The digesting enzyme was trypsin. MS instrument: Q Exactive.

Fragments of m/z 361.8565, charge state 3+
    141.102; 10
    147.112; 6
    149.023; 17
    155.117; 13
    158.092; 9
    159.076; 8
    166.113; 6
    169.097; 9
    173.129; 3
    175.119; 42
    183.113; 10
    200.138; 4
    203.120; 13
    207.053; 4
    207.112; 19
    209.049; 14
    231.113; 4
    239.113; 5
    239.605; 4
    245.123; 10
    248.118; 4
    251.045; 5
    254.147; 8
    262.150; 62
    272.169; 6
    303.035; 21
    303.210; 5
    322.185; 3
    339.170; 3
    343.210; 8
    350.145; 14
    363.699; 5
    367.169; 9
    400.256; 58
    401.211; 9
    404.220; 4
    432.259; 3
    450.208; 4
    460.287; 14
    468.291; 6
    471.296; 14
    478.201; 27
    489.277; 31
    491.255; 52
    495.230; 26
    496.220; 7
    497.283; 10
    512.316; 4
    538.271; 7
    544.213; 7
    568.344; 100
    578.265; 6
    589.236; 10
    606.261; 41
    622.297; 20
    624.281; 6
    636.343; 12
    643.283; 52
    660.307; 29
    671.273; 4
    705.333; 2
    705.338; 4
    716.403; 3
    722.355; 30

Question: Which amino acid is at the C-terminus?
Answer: It is arginine (R).

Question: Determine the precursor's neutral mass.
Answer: 1082.548 Da = 3 × (m/z − 1.00728).

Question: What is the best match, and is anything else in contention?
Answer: ETHQQVVSR
Estimated probability: 99%

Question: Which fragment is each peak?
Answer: 158.092 [y1-NH3]; 175.119 [y1]; 239.605 [b4-H2O(2+)]; 245.123 [y2-NH3]; 262.150 [y2]; 343.210 [y3-H2O]; 350.145 [b3-H2O]; 367.169 [internal-THQ]; 460.287 [y4]; 478.201 [b4-H2O]; 495.230 [internal-THQQ]; 606.261 [b5-H2O]; 705.333 [b6-H2O]; 716.403 [y6]

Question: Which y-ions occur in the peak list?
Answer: y1, y2, y4 and y6.

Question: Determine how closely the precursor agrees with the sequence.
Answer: The computed m/z is 361.8562; the error is therefore +0.7 ppm.